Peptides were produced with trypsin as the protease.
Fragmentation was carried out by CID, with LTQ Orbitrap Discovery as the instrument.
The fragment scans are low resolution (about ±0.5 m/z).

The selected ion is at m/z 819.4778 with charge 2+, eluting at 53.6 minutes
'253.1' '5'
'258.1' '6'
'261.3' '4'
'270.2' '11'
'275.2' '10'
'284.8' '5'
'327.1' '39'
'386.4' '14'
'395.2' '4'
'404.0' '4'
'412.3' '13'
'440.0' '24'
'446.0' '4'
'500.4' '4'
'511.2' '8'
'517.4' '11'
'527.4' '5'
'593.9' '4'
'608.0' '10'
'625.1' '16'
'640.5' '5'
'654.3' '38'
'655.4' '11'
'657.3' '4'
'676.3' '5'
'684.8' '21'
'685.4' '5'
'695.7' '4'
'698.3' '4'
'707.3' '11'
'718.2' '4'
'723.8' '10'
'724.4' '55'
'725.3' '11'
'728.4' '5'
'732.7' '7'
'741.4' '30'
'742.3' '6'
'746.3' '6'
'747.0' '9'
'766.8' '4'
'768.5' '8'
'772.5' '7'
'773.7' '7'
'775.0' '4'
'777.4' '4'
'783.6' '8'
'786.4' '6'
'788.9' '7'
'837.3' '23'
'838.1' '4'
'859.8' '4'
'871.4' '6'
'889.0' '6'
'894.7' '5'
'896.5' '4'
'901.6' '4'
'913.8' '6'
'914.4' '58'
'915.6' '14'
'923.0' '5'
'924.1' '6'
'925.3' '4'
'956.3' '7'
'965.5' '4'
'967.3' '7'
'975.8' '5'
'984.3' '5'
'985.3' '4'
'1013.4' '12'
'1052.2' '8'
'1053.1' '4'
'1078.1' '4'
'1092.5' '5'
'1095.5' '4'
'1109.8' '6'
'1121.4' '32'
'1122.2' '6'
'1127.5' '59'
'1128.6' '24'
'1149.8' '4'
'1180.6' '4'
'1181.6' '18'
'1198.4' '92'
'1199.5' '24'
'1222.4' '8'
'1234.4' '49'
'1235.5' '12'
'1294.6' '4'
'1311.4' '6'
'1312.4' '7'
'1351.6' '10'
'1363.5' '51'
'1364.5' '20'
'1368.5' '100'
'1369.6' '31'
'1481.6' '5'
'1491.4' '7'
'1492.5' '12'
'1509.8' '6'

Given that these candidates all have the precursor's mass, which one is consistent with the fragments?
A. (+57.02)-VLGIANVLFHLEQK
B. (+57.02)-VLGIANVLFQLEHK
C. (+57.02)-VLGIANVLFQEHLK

A, that is, (+57.02)-VLGIANVLFHLEQK.

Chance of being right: 90%
What each peak is: b2 270.2; y2 275.2; b3 327.1; y3 404.0; a4 412.3; b4 440.0; b5 511.2; y4 517.4; b6-NH3 608.0; b6 625.1; y5 654.3; y5 iso1 655.4; y12^2+ 684.8; b7-NH3 707.3; b7 724.4; b7 iso1 725.3; y13^2+ 741.4; b8 837.3; y7 914.4; y7 iso1 915.6; b9 984.3; y8 1013.4; b10 1121.4; b10 iso1 1122.2; y9 1127.5; y9 iso1 1128.6; y10-H2O 1180.6; y10-NH3 1181.6; y10 1198.4; y10 iso1 1199.5; b11 1234.4; b11 iso1 1235.5; y11-NH3 1294.6; y11 1311.4; y12-NH3 1351.6; b12 1363.5; b12 iso1 1364.5; y12 1368.5; y12 iso1 1369.6; y13 1481.6